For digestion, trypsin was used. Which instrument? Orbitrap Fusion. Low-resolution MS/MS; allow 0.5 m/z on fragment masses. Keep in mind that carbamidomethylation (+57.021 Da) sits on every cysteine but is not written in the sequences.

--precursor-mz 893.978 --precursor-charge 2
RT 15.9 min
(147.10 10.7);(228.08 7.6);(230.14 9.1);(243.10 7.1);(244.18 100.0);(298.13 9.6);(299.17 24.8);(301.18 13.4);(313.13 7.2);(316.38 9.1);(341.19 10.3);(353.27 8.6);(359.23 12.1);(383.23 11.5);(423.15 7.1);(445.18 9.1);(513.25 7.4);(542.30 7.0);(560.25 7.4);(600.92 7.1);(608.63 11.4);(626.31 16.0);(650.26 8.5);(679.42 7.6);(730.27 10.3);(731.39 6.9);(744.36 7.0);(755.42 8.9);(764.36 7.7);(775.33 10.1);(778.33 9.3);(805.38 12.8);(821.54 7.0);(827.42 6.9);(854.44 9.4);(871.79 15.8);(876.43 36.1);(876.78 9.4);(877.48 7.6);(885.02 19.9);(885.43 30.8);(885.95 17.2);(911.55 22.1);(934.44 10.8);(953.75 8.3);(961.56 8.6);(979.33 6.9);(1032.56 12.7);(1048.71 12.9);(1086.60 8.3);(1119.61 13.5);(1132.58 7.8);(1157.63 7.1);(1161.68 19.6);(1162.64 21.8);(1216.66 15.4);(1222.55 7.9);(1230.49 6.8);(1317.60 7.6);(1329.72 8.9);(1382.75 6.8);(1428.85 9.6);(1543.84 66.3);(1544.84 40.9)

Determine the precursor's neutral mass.
Computed: 1785.941 Da. Method: (m/z − 1.00728) × 2.

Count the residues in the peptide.
17 residues long.

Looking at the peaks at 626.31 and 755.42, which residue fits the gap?
The interval measures 129.11 and matches glutamate (E), residue mass 129.04.

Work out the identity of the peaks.
147.10 y1
228.08 b2
244.18 y2
299.17 b3
341.19 y3-H2O
359.23 y3
560.25 y11++
626.31 y6
650.26 b6-H2O
679.42 y13-H2O++
755.42 y7
854.44 y8
876.43 b8
885.43 prec-H2O++
911.55 y9
1032.56 b10
1048.71 y10
1119.61 y11
1161.68 b11
1329.72 b13
1428.85 b14
1543.84 b15
1544.84 b15 isotope

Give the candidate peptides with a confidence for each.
{"INALQQAHGVEPAVDPK": "almost certain, 99%"}